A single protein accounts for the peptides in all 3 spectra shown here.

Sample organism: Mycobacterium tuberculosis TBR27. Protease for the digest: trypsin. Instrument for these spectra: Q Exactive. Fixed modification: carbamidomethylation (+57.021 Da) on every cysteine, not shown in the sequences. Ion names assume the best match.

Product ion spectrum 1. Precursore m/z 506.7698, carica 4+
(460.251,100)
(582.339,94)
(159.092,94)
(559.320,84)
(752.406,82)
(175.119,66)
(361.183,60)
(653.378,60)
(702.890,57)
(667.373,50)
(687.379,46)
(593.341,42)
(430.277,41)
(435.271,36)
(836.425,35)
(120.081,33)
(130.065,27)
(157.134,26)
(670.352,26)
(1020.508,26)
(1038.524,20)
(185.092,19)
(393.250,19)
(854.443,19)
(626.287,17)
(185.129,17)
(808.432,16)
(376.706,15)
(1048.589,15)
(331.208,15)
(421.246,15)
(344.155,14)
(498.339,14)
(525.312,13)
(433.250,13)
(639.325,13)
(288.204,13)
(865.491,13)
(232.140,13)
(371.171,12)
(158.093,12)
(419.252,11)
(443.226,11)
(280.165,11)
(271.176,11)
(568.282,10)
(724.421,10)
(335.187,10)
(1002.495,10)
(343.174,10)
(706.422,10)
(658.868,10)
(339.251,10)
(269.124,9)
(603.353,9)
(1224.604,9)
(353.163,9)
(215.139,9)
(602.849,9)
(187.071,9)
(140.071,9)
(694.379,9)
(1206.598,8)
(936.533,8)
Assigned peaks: 175.119 (y1); 361.183 (y3); 460.251 (y4); 559.320 (y5); 280.165 (y5(2+)); 687.379 (y6); 854.443 (b8); 1038.524 (b10); 1224.604 (b11); 158.093 (y1-NH3); 343.174 (y3-H2O); 344.155 (y3-NH3); 443.226 (y4-NH3); 670.352 (y6-NH3); 335.187 (y6-H2O(2+)); 626.287 (b6-H2O); 836.425 (b8-H2O); 1020.508 (b10-H2O); 1206.598 (b11-H2O); 185.092 (internal PS); 187.071 (internal GE); 353.163 (internal PSW-H2O); 371.171 (internal PSW); 159.092 (immonium W)
Top hit: ETAGERPIPSWLQVVGER (firm, 99%)

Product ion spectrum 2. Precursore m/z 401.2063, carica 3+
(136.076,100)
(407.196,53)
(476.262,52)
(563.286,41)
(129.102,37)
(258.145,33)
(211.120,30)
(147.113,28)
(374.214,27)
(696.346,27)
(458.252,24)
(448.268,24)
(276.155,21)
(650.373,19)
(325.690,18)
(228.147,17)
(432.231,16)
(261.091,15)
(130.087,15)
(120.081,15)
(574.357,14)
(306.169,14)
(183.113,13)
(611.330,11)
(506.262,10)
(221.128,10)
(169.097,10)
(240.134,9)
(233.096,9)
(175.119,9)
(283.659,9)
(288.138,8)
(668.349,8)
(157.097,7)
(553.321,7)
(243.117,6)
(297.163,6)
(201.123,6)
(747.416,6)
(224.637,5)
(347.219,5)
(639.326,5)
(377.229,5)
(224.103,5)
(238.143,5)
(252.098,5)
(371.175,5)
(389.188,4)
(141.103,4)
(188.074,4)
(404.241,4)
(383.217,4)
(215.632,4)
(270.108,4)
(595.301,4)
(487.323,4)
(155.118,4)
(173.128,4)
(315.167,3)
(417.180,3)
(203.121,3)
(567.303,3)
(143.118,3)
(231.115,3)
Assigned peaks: 147.113 (y1); 276.155 (y2); 407.196 (y3); 506.262 (y4); 563.286 (y5); 228.147 (b2); 476.262 (b4); 639.326 (b5); 696.346 (b6); 129.102 (y1-H2O); 130.087 (y1-NH3); 258.145 (y2-H2O); 389.188 (y3-H2O); 211.120 (b2-NH3); 458.252 (b4-H2O); 347.219 (a3); 448.268 (a4); 611.330 (a5); 668.349 (a6); 157.097 (internal GV); 203.121 (internal VM-CO); 231.115 (internal VM); 233.096 (internal ME-CO); 261.091 (internal ME); 288.138 (internal GVM); 417.180 (internal GVME); 120.081 (immonium F); 136.076 (immonium Y)
Top hit: ARFTYGVMEK (firm, 99%)
Probably mixed in: DGPAIPPGIHAR (3+, m/z 400.89): 175.119 (y1); 270.108 (b3); 383.217 (y3); 553.321 (y5); 650.373 (y6); 747.416 (y7)

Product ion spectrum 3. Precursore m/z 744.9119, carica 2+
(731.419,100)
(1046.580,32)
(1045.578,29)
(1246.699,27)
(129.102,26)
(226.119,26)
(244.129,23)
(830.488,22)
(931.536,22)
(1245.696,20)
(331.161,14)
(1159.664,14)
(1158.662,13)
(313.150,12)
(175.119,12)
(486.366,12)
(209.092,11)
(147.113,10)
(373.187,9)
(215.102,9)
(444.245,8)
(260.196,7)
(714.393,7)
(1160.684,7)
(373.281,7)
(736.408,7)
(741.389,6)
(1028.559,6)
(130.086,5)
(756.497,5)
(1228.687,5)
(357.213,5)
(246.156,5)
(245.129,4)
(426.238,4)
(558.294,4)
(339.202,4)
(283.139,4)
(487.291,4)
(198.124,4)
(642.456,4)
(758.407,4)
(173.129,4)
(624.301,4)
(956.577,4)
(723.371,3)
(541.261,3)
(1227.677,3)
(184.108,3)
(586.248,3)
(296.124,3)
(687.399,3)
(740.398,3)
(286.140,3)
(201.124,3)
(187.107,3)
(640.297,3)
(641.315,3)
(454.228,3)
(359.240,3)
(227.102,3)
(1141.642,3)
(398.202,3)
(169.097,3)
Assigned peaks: 175.119 (y1); 246.156 (y2); 359.240 (y3); 731.419 (y6); 830.488 (y7); 931.536 (y8); 1045.578 (y9); 1158.662 (y10); 1245.696 (y11); 687.399 (y12(2+)); 244.129 (b2); 331.161 (b3); 444.245 (b4); 758.407 (b7); 714.393 (y6-NH3); 1028.559 (y9-NH3); 1141.642 (y10-NH3); 1227.677 (y11-H2O); 226.119 (b2-H2O); 227.102 (b2-NH3); 313.150 (b3-H2O); 426.238 (b4-H2O); 541.261 (b5-NH3); 740.398 (b7-H2O); 173.129 (internal SL-CO); 201.124 (internal SL); 245.129 (internal PF); 373.187 (internal PFQ); 1046.580 (y9+i); 1159.664 (y10+i); 1160.684 (y10+2i); 1228.687 (y11-H2O+i); 1246.699 (y11+i)
Top hit: DKSLNTVPFQIAR (firm, 99%)

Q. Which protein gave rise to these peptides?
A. Small ribosomal subunit protein uS4 (rpsD, P9WH35).

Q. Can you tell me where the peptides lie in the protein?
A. ARFTYGVMEK (56-65), DKSLNTVPFQIAR (142-154), ETAGERPIPSWLQVVGER (155-172).

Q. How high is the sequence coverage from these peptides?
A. 41 of its 201 residues (20%).